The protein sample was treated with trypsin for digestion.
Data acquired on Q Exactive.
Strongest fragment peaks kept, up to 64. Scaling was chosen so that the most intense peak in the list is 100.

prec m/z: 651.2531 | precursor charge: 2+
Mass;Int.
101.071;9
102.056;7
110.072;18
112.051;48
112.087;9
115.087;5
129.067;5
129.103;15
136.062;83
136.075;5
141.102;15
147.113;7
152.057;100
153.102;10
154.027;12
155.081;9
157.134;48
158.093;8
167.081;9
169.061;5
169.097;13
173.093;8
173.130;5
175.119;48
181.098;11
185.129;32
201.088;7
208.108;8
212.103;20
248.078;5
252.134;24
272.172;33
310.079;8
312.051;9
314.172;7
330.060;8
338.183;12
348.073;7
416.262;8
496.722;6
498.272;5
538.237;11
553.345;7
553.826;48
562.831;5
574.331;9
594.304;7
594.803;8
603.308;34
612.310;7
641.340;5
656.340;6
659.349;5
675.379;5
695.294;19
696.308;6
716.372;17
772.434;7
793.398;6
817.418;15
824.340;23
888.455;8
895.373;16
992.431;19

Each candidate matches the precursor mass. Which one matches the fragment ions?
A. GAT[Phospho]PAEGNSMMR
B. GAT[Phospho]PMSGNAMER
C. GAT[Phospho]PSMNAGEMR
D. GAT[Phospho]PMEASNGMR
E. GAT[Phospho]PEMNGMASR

Choice A, GAT[Phospho]PAEGNSMMR.

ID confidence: secure, 99%
Peak annotations:
a2	101.071
Imm-E	102.056
Imm-R-NH3	112.087
b2	129.067
y1-NH3	158.093
y1	175.119
b3-H3PO4	212.103
b3	310.079
y9++	496.722
y10-H3PO4++	538.237
y6	695.294
y7	824.340
y8	895.373
y9	992.431